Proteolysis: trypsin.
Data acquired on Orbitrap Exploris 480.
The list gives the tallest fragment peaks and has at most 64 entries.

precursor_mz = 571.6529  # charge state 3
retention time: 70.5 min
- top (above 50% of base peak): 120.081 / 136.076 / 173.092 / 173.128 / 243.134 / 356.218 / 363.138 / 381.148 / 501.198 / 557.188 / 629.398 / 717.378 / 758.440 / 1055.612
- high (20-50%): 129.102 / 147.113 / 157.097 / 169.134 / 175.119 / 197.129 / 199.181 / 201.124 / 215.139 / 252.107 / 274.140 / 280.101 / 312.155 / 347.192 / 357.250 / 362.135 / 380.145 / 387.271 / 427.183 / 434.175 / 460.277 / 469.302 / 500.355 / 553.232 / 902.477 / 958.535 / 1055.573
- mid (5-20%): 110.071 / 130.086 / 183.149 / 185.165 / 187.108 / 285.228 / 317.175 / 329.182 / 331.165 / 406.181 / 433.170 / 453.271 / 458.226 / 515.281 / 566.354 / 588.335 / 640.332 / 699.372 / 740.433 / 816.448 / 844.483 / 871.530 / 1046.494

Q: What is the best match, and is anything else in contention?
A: TVQSIEPSIEEIVLR - near certain, 99%

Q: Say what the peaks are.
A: a2 173.13 | y1 175.12 | b2 201.12 | b3-NH3 312.16 | b3 329.18 | y3 387.27 | int(QSIE) 458.23 | y4 500.36 | y5 629.40 | b6-H2O 640.33 | y6-H2O 740.43 | y6 758.44 | y7 871.53 | y9 1055.61
Probable co-eluting peptide: IEILPVDDVEQLAEK, 3+, precursor 570.98. Ions: y1 147.11 | b2 243.13 | y3 347.19 | b3 356.22 | y4 460.28 | b4 469.30 | b5 566.35 | y5 588.34 | y6 717.38 | y7 816.45 | y9 1046.49